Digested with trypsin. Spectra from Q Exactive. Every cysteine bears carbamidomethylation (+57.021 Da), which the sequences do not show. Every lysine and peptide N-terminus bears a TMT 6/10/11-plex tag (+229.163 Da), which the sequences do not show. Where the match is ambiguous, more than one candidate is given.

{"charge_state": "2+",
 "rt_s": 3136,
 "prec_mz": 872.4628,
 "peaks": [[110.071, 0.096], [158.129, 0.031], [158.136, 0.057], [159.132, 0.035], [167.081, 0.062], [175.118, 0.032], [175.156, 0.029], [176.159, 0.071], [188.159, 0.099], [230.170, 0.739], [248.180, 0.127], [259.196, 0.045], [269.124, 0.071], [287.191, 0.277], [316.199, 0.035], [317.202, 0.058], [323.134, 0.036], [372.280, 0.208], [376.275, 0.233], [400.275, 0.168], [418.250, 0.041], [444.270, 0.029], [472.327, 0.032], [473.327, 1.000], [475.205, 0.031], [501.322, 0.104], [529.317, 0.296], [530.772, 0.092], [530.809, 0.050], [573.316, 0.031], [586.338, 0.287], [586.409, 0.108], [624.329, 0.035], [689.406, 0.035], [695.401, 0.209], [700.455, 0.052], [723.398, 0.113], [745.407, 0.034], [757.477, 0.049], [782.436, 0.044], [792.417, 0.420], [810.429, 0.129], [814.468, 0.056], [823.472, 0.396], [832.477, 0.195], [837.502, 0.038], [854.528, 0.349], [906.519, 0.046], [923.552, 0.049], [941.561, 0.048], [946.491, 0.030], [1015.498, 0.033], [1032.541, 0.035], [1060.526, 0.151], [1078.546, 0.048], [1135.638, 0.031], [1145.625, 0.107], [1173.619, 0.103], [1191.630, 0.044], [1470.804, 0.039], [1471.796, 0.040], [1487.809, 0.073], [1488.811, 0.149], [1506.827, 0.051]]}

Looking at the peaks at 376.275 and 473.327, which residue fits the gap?
The gap amounts to 97.052; the matching residue is proline (P) at residue mass 97.053.

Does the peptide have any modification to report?
Yes, it is modified: phosphorylation on S6.

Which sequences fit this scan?
  GIEGHS[+79.9663]PGNLPK, 99%

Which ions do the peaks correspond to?
110.071 is imm H; 230.170 is whole tag; 259.196 is a1; 269.124 is internal PGN; 287.191 is b1; 372.280 is a2; 376.275 is y1; 400.275 is b2; 473.327 is y2; 501.322 is a3; 529.317 is b3; 530.772 is b9-H3PO4++; 530.809 is y8-H3PO4++; 586.338 is b4; 586.409 is y3; 695.401 is a5; 700.455 is y4; 723.398 is b5; 757.477 is y5; 792.417 is b6-H3PO4; 823.472 is p-H3PO4++; 837.502 is y6-NH3; 854.528 is y6; 923.552 is y7-H3PO4; 946.491 is b8-H3PO4; 1060.526 is b9-H3PO4; 1173.619 is b10-H3PO4